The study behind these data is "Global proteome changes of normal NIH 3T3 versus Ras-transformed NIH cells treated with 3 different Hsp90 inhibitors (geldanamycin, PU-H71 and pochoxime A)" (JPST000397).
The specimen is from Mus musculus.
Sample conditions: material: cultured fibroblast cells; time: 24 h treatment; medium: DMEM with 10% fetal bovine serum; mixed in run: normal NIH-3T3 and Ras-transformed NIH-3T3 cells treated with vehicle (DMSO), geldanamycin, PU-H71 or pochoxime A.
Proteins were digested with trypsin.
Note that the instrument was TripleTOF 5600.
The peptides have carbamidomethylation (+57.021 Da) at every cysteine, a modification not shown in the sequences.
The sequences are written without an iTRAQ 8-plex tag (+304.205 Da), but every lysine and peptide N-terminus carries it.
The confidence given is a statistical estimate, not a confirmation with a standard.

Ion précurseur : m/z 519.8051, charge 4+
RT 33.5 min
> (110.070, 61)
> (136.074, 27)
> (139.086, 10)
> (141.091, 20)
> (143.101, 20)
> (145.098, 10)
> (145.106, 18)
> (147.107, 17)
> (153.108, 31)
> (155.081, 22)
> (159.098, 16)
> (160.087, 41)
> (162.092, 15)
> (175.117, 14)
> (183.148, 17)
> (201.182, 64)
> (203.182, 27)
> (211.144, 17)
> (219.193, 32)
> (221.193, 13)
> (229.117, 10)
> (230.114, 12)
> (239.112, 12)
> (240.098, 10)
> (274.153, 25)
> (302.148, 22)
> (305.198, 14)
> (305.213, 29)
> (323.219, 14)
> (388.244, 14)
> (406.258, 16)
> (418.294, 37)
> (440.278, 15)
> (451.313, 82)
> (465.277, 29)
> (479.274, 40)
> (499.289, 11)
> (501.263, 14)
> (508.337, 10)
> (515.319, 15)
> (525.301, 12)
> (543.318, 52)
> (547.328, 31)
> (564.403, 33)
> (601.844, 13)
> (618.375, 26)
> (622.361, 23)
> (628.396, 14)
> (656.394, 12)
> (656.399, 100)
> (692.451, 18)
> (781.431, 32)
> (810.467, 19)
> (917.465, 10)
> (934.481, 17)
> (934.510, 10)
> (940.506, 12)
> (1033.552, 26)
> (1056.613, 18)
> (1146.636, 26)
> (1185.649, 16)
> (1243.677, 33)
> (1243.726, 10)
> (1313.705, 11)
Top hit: THLPGFVEQAGALK - high, 99%
PTMs: only the fixed ones | Explained intensity: 37% | Backbone bonds with an ion: 11 of 13 | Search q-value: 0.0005 | Protein: Peroxiredoxin-5, mitochondrial (Prdx5, P99029) | Location: 99-112 | Organism: Mus musculus | Neutral mass: 2075.191 Da | Residues the ladder does not order: P4-G5, G11-A12
Peaks accounted for:
> (110.070, 61) [imm. H]
> (136.074, 27) [unknown]
> (139.086, 10) [unknown]
> (141.091, 20) [unknown]
> (143.101, 20) [unknown]
> (145.098, 10) [unknown]
> (145.106, 18) [unknown]
> (147.107, 17) [unknown]
> (153.108, 31) [unknown]
> (155.081, 22) [unknown]
> (159.098, 16) [unknown]
> (160.087, 41) [unknown]
> (162.092, 15) [unknown]
> (175.117, 14) [unknown]
> (183.148, 17) [unknown]
> (201.182, 64) [unknown]
> (203.182, 27) [unknown]
> (211.144, 17) [unknown]
> (219.193, 32) [unknown]
> (221.193, 13) [unknown]
> (229.117, 10) [unknown]
> (230.114, 12) [unknown]
> (239.112, 12) [unknown]
> (240.098, 10) [unknown]
> (274.153, 25) [unknown]
> (302.148, 22) [int(PGF)]
> (305.198, 14) [unknown]
> (305.213, 29) [intact tag]
> (323.219, 14) [unknown]
> (388.244, 14) [unknown]
> (406.258, 16) [b1]
> (418.294, 37) [unknown]
> (440.278, 15) [unknown]
> (451.313, 82) [y1]
> (465.277, 29) [unknown]
> (479.274, 40) [b6++]
> (499.289, 11) [unknown]
> (501.263, 14) [unknown]
> (508.337, 10) [unknown]
> (515.319, 15) [a2]
> (525.301, 12) [b2-H2O]
> (543.318, 52) [b2]
> (547.328, 31) [unknown]
> (564.403, 33) [y2]
> (601.844, 13) [unknown]
> (618.375, 26) [unknown]
> (622.361, 23) [unknown]
> (628.396, 14) [a3]
> (656.394, 12) [unknown]
> (656.399, 100) [b3]
> (692.451, 18) [y4]
> (781.431, 32) [unknown]
> (810.467, 19) [b5]
> (917.465, 10) [unknown]
> (934.481, 17) [unknown]
> (934.510, 10) [unknown]
> (940.506, 12) [unknown]
> (1033.552, 26) [unknown]
> (1056.613, 18) [b7]
> (1146.636, 26) [unknown]
> (1185.649, 16) [b8]
> (1243.677, 33) [unknown]
> (1243.726, 10) [unknown]
> (1313.705, 11) [b9]